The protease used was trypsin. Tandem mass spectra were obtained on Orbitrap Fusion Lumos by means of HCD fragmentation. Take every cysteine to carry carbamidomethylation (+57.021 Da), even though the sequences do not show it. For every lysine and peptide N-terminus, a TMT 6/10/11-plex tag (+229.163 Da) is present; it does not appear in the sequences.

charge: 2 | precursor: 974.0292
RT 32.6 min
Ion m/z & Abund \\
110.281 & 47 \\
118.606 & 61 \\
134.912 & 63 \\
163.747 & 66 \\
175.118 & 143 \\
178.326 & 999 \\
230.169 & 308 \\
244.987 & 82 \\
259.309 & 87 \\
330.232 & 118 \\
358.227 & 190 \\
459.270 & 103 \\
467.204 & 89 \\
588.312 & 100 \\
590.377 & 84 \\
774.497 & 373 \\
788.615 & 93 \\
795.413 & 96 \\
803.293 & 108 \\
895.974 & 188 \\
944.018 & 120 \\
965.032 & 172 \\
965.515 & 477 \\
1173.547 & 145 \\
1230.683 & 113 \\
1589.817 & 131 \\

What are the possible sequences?
- QTEEQVNDLKER [0.99]

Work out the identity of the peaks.
175.12 (y(1)); 774.50 (y(4)); 1230.68 (y(8)); 1589.82 (y(11)); 795.41 (y(11)(2+)); 358.23 (b(1)); 459.27 (b(2)); 588.31 (b(3)); 1173.55 (b(8)); 330.23 (a(1)); 965.03 (parent-H2O(2+)); 965.52 (parent-NH3(2+)); 230.17 (cleaved tag)

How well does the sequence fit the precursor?
Calc. m/z 974.0310, error -1.9 ppm.

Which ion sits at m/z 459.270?
m/z 459.270 represents b(2), namely the first 2 residues (QT), charge 1+.